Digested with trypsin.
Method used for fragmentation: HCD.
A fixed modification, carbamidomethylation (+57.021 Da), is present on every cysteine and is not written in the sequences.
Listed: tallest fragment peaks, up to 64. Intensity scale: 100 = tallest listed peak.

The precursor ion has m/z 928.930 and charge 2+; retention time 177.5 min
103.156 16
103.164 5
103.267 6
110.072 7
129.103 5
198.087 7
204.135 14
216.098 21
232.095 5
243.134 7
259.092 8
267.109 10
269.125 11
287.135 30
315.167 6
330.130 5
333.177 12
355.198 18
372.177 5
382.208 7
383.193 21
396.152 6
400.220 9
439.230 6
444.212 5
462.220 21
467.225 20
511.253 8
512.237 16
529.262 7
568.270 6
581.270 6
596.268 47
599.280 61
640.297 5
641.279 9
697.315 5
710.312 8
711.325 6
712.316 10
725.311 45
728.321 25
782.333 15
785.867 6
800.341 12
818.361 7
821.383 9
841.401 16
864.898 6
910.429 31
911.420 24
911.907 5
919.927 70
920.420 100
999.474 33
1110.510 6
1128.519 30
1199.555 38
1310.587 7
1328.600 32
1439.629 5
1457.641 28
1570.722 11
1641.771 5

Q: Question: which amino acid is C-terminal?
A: That is lysine (K).

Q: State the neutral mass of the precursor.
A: 1855.845 Da. Working: subtract the proton mass 1.00728 from the m/z, then multiply by 2.

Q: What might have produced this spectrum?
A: QSALEEAEASLEHEEGK
Estimated confidence: almost certain

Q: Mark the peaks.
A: immonium H = 110.072; y1-H2O+ = 129.103; b2-H2O+ = 198.087; y2+ = 204.135; b2+ = 216.098; int LE = 243.134; int EE = 259.092; int EH = 267.109; b3-H2O+ = 269.125; b3+ = 287.135; y3-H2O+ = 315.167; int EEA = 330.130; y3+ = 333.177; int LEE = 372.177; b4-H2O+ = 382.208; b4-NH3+ = 383.193; int EHE = 396.152; b4+ = 400.220; y4-H2O+ = 444.212; y4+ = 462.220; int SLEH = 467.225; b5-H2O+ = 511.253; b5-NH3+ = 512.237; b5+ = 529.262; y5-H2O+ = 581.270; y5+ = 599.280; b6-H2O+ = 640.297; b6-NH3+ = 641.279; y6-H2O+ = 710.312; b7-H2O+ = 711.325; b7-NH3+ = 712.316; y6+ = 728.321; y14++ = 785.867; b15-H2O++ = 818.361; y15++ = 821.383; y7+ = 841.401; y16++ = 864.898; y8-H2O+ = 910.429; b9-H2O+ = 911.420; precursor-H2O++ = 919.927; precursor-NH3++ = 920.420; y9+ = 999.474; y10-H2O+ = 1110.510; y10+ = 1128.519; y11+ = 1199.555; y12-H2O+ = 1310.587; y12+ = 1328.600; y13-H2O+ = 1439.629; y13+ = 1457.641; y14+ = 1570.722; y15+ = 1641.771

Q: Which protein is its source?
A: Myosin-6 (MYH6, P13533), residues 1543 to 1559 (shared; other genes: 1).